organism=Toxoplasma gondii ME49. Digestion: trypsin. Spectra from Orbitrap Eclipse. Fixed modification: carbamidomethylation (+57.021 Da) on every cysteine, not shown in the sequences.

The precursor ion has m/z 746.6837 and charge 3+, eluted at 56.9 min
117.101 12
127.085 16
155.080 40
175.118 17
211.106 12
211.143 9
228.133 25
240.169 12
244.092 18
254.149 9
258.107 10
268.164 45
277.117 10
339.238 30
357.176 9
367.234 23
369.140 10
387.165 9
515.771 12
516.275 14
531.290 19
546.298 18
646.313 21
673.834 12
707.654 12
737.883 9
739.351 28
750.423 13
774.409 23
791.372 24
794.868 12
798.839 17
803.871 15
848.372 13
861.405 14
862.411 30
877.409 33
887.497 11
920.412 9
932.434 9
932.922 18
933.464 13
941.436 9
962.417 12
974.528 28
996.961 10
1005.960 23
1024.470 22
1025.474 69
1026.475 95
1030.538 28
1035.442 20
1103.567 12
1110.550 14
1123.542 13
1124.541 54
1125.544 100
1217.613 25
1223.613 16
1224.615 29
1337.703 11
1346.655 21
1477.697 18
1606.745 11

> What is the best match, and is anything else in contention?
VQEQFEMENESLKDENLR (0.99)

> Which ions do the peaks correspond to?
{"y1": 175.118, "y4": 531.290, "y5": 646.313, "y6": 774.409, "y7": 887.497, "y8": 974.528, "y9": 1103.567, "y10": 1217.613, "y11": 1346.655, "y11++": 673.834, "y12": 1477.697, "y12++": 739.351, "y13": 1606.745, "y13++": 803.871, "y14++": 877.409, "y15++": 941.436, "y16++": 1005.960, "b2": 228.133, "b3": 357.176, "y13-H2O++": 794.868, "y15-H2O++": 932.434, "y15-NH3++": 932.922, "y16-H2O++": 996.961, "b2-NH3": 211.106}
Further peaks fit a co-eluting peptide: GPLVVYAEDNGVTR/2 at m/z 745.39, with b2 155.080, b3 268.164, b4 367.234, y5 546.298, y8 861.405, y9 1024.470, y10 1123.542